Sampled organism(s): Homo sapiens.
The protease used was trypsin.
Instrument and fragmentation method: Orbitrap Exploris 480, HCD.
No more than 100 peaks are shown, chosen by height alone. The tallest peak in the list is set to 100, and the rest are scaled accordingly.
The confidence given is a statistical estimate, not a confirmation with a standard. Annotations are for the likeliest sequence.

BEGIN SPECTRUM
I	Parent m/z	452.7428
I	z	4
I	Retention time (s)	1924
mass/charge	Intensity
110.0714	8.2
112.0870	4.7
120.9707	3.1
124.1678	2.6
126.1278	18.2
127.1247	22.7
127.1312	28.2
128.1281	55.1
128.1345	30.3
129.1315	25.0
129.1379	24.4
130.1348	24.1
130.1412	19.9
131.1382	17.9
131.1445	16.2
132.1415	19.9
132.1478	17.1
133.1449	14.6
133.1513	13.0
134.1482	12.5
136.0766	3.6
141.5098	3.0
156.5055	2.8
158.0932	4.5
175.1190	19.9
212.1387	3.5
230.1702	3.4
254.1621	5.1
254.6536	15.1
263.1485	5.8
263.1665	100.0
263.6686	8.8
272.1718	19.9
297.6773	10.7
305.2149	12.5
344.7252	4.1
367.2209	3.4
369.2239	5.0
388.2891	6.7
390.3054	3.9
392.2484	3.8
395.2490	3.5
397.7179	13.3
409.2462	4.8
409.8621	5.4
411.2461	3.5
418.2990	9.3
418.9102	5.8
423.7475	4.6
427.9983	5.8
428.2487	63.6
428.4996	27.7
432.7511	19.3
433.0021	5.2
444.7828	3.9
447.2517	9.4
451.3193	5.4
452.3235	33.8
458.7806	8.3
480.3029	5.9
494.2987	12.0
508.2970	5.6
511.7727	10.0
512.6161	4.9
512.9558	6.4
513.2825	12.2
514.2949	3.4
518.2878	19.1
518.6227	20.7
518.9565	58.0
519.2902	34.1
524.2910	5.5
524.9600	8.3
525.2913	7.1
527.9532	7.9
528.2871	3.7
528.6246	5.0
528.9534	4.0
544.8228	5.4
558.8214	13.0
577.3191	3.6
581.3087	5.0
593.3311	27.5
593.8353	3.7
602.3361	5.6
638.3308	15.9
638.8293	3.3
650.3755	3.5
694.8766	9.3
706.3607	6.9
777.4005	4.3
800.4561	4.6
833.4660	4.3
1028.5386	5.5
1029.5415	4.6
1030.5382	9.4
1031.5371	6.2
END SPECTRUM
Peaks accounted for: R-NH3 immonium 112.09; reporter 126.13; reporter 127.12; reporter 127.13; reporter 128.13; reporter 128.13; reporter 129.13; reporter 129.14; reporter 130.13; reporter 130.14; reporter 131.14; reporter 131.14; reporter 132.14; reporter 132.15; reporter 133.14; reporter 133.15; reporter 134.15; y1-NH3 158.09; y1 175.12; y2-H2O 254.16; y4-NH3^2 254.65; y4^2 263.17; y4^2 isotope 263.67; y2 272.17; y5-H3PO4^2 297.68; intact tag 305.21; b3^2 344.73; a1 390.31; y7-H3PO4^2 397.72; b4^2 409.25; y3-NH3 411.25; b1 418.30; p-H3PO4^4 428.25; p-H3PO4^4 isotope 428.50; y8-H3PO4^2 447.25; b5^2 458.78; b6^2 494.30; y4-NH3 508.30; y9-H3PO4^2 511.77; b7^2 558.82; b8-H3PO4^2 593.33; b8-H3PO4^2 isotope 593.84; b4-NH3 800.46
Peptide matches:
1) (+304.21)-LNREVAES(+79.97)PRPR [0.99]
Molecular formula: C67[13C]7H128N23[15N]2O25P
Monoisotopic mass: 1806.9426 Da
Bonds covered: 9 of 11
From protein: Pleckstrin homology-like domain family B member 1 (PHLDB1, Q86UU1)
Protein positions: 482-493
Observed mass: 1806.942 Da
Order not shown by the fragments: N2-R3, P9-R10